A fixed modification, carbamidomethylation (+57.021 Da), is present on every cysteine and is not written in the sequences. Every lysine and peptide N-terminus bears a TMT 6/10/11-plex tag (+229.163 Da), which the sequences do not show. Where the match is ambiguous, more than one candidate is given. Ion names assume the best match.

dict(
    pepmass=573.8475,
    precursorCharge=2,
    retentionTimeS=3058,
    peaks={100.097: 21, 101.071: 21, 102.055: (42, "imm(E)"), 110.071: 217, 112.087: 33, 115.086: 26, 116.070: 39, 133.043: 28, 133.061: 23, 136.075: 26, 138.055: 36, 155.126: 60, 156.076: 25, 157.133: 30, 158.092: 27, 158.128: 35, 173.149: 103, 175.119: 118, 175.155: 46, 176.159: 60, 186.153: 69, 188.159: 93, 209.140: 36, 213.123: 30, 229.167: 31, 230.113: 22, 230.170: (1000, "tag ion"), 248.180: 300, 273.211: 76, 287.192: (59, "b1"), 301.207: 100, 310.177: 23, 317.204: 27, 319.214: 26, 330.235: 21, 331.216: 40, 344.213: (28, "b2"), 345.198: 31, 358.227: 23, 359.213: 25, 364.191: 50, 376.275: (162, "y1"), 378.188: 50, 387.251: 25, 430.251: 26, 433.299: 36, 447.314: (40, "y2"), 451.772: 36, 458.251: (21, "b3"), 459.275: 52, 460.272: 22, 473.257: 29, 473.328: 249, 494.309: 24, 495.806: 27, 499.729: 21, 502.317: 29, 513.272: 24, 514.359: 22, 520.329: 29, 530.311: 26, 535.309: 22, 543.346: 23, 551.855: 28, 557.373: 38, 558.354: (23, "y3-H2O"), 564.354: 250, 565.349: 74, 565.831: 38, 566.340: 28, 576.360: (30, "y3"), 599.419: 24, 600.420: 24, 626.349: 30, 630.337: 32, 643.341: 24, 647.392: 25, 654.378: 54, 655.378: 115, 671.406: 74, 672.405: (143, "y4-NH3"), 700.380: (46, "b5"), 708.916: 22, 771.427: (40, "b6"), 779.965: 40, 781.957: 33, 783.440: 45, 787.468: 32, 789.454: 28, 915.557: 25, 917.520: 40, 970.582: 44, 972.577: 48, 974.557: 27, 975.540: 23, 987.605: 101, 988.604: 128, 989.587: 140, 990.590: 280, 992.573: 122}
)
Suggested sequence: GGNLEAK
Certainty: 0.75

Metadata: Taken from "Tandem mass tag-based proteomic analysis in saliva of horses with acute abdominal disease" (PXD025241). The origin of the sample is Equus caballus. Conditions of this sample: material: saliva; mixed conditions: acute abdominal disease and healthy horses with pooled internal standard. Digestion of the proteins employed trypsin. Which instrument? Q Exactive Plus.